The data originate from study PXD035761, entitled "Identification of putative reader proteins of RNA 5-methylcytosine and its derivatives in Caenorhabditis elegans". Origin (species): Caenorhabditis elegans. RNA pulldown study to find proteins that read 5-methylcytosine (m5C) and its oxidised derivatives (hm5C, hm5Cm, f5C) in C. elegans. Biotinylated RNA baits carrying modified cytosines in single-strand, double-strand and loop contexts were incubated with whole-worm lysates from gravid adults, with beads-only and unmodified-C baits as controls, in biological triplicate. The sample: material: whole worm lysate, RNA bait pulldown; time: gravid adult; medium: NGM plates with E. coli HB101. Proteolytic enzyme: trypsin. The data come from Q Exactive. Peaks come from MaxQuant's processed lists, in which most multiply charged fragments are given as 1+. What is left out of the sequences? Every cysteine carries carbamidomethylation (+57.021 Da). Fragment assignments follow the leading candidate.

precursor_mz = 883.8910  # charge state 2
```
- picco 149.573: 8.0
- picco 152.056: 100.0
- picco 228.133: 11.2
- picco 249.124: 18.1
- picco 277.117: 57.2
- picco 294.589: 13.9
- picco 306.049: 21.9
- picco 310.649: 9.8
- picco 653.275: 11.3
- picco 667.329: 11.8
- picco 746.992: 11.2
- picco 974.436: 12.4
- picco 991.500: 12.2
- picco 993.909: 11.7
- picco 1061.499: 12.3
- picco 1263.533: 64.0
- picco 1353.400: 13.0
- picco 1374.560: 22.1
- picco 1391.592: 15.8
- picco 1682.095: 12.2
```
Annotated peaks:
ion	m/z
y7	667.329
y10	974.436
y13	1263.533
y14	1391.592
b2	277.117
y14-NH3	1374.560
a2	249.124
int. VQ	228.133
What it could be:
1. EFVQSDSSGYTSASSSK, 90%
Chemical formula: C73H111N19O32
Backbone bonds with an ion: 5 of 16
Taxon: Caenorhabditis elegans
Residues the ladder does not order: E1-F2, S5-S7, S8-Y10, T11-K17